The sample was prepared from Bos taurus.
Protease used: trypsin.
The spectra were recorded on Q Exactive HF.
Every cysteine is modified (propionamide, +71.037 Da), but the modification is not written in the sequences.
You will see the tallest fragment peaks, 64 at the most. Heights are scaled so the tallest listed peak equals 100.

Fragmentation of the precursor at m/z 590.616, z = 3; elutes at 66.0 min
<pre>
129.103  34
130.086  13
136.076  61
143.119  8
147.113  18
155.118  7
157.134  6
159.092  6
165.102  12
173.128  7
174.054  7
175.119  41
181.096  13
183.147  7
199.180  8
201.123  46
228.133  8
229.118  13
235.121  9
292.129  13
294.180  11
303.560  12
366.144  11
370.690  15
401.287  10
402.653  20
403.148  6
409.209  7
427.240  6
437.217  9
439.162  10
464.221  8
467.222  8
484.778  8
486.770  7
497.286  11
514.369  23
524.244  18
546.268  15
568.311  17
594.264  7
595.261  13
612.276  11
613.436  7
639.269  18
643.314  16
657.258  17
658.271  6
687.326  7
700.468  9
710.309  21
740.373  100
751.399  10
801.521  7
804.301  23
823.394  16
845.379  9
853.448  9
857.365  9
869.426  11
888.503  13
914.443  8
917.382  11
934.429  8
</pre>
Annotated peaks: 129.10 (y1-H2O), 130.09 (y1-NH3), 136.08 (imm. Y), 147.11 (y1), 159.09 (imm. W), 366.14 (b2), 370.69 (y6++), 409.21 (y3), 427.24 (y7++), 439.16 (YQM[+15.9949] internal), 546.27 (y4), 594.26 (PPHFD internal), 643.31 (y5), 657.26 (b4), 740.37 (y6), 804.30 (b5), 853.45 (y7), 917.38 (b6)
Match: FW[+31.9898]YQM[+15.9949]ILPPHFDK
Estimated probability: 90%
Competing matches: none found
Modified residues: dioxidation on W2 and oxidation on M5
Formula: C86H116N18O21S
Calculated monoisotopic mass: 1768.8283 Da
Matched intensity: 41%
Bond coverage: 9 of 12
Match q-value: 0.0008
Neutral mass: 1768.826 Da